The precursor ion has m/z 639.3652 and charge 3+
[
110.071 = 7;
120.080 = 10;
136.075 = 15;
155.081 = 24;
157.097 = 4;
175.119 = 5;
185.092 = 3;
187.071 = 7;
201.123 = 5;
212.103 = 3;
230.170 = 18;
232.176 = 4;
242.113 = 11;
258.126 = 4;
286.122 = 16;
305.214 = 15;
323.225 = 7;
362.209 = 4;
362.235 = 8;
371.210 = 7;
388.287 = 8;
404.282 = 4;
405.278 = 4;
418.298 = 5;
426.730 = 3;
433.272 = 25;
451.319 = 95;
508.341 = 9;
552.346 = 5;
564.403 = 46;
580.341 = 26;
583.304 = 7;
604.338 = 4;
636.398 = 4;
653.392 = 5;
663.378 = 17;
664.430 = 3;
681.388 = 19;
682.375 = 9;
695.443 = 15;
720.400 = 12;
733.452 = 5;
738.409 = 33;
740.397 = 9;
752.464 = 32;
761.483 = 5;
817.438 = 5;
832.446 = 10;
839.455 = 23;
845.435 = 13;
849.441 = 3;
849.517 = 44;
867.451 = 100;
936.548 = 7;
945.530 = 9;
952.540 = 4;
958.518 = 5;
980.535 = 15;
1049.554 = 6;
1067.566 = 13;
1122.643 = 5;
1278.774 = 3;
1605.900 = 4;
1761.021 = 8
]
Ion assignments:
F immonium: 120.08
internal PG: 155.08
internal SP-CO: 157.10
internal SP: 185.09
internal GE: 187.07
internal IS: 201.12
internal SPG: 242.11
internal PGM: 286.12
cleaved tag: 305.21
b1: 362.24
a2: 405.28
b2: 433.27
y1: 451.32
a3: 552.35
y2: 564.40
b3: 580.34
a4: 653.39
b4-H2O: 663.38
b4: 681.39
y3: 695.44
b5-H2O: 720.40
b5: 738.41
y4: 752.46
a6: 839.46
b6-H2O: 849.44
y5: 849.52
b6: 867.45
y6: 936.55
a7: 952.54
b7: 980.54
b8-H2O: 1049.55
b8: 1067.57
Putative peptide: [TMTpro]-GAFTGEISPGMIK[TMTpro] (99%)
Modified residues: a TMTpro tag on the N-terminus and a TMTpro tag on K13
Elemental formula: C74[13C]14H144N16[15N]4O24S
Calculated monoisotopic mass: 1915.0734 Da
Precursor error: +0.2 ppm
Matched intensity: 76%
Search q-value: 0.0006
Protein: Triosephosphate isomerase (Tpi1, P17751)
Protein's organism: Mus musculus
Cleavage: one end was not made by the enzyme

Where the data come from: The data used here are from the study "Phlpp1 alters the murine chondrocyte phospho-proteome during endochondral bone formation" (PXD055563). Derived from Mus musculus. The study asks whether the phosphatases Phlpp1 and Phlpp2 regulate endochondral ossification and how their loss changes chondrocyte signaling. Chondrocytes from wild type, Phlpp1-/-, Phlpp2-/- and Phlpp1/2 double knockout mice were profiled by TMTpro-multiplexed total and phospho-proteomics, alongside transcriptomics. Proteolysis was carried out with trypsin. The mass spectrometer was Orbitrap Fusion Lumos.